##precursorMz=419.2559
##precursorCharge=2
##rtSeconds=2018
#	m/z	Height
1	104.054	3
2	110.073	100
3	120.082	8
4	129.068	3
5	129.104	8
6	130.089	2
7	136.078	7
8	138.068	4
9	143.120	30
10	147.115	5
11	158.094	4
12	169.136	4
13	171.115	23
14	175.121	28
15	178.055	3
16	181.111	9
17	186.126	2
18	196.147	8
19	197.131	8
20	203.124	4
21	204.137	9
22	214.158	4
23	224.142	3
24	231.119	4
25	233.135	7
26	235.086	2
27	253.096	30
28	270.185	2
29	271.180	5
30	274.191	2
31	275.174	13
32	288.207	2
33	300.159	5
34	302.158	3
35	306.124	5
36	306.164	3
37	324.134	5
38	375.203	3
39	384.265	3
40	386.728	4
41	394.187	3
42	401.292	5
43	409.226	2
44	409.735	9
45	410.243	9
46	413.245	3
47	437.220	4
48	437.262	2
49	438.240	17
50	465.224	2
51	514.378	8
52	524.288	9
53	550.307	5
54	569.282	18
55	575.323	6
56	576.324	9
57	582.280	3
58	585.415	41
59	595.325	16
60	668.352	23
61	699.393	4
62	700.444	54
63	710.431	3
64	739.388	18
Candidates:
* HDAIILR: high
Elemental formula: C37H64N12O10 | Monoisotopic mass: 836.4868 Da | Matched intensity: 48% | Bonds covered: 6 of 6 | Measured neutral mass: 836.497 Da
Fragment ions: {"110.073": "Imm-H", "700.444": "y6", "585.415": "y5", "253.096": "b2", "175.121": "y1", "514.378": "y4", "401.292": "y3", "324.134": "b3", "306.124": "b3-H2O", "271.180": "y2-NH3", "300.159": "int. DAI", "550.307": "b5", "437.220": "b4", "158.094": "y1-NH3", "384.265": "y3-NH3", "413.245": "int. DAII", "288.207": "y2", "409.226": "a4", "235.086": "b2-H2O"}
Likely co-fragmented peptide: VAVMYAGK (2+), giving y1 147.115, b2 171.115, y2 204.137, b3 270.185, y3 275.174, y4 438.240, y5 569.282, y6 668.352, y7 739.388

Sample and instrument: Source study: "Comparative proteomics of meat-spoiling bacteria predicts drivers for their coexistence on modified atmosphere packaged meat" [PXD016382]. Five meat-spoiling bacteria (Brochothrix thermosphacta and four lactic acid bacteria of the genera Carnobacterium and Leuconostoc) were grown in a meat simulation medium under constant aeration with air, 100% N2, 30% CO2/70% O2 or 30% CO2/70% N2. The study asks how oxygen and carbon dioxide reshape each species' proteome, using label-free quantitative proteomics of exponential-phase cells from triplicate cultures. Cleaved with trypsin. Which instrument and fragmentation? Q Exactive HF-X and HCD.